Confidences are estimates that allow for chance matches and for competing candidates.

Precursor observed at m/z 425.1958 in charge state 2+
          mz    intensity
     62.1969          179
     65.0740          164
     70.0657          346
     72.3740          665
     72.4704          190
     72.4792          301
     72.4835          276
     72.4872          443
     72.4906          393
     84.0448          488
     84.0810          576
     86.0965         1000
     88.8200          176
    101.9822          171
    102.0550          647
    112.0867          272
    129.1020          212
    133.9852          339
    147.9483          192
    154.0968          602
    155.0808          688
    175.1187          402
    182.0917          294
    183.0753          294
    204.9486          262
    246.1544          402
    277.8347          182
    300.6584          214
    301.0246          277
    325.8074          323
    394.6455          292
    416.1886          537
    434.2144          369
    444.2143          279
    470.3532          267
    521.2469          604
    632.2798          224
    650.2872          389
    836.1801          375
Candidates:
  QAESGMAR [near certain]
Molecular formula: C32H56N12O13S | Monoisotopic mass: 848.3811 Da | Error: -4.7 ppm | Neutral mass: 848.377 Da | Order taken from the database: Q1-A2, G5-M6
Explained peaks: 84.0448 = imm(E-18), 102.0550 = imm(E), 112.0867 = imm(R-17), 175.1187 = y1, 182.0917 = b2-18, 183.0753 = b2-17, 246.1544 = y2, 416.1886 = precursor-18^2+, 434.2144 = y4, 521.2469 = y5, 632.2798 = y6-18, 650.2872 = y6

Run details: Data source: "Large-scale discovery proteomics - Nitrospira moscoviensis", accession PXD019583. Sample from Nitrospira moscoviensis. Experimental condition: run type: fraction series; strain: M-1; genome: NZ_CP011801.1; material: cells; medium: NOB mineral salts medium with nitrite; setting: membrane bioreactor, steady state; extract: soluble protein fraction, high pH reversed-phase fractionated; fraction: high pH fraction 1. Cleavage enzyme: trypsin. The spectra were recorded on Q Exactive.